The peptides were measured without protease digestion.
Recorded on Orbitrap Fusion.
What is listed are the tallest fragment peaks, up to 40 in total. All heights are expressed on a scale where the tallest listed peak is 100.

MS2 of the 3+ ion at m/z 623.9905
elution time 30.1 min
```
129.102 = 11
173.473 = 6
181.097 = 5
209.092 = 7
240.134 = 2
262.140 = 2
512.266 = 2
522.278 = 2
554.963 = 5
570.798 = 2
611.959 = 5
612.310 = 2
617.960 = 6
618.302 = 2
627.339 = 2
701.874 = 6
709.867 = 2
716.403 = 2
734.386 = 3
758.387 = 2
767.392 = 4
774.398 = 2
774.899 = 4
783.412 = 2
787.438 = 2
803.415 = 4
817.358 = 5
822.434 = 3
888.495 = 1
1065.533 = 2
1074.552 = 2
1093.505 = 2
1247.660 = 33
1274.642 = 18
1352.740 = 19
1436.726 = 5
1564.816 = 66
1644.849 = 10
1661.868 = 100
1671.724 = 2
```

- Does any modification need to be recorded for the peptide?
  Yes (cyclisation to pyroglutamate on the N-terminus).

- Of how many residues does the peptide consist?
  The peptide is 16 residues long.

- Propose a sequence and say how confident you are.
  (-17.03)-QPPPDVLHAERTQRDK
Confidence: secure

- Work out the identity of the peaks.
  {"262.140": "y2", "570.798": "y9++", "627.339": "y10++", "1352.740": "y11", "734.386": "y12++", "1564.816": "y13", "522.278": "y13+++", "1661.868": "y14", "209.092": "b2", "612.310": "b11++", "129.102": "y1-H2O", "774.398": "y13-NH3++", "1644.849": "y14-NH3", "822.434": "y14-H2O++", "181.097": "a2"}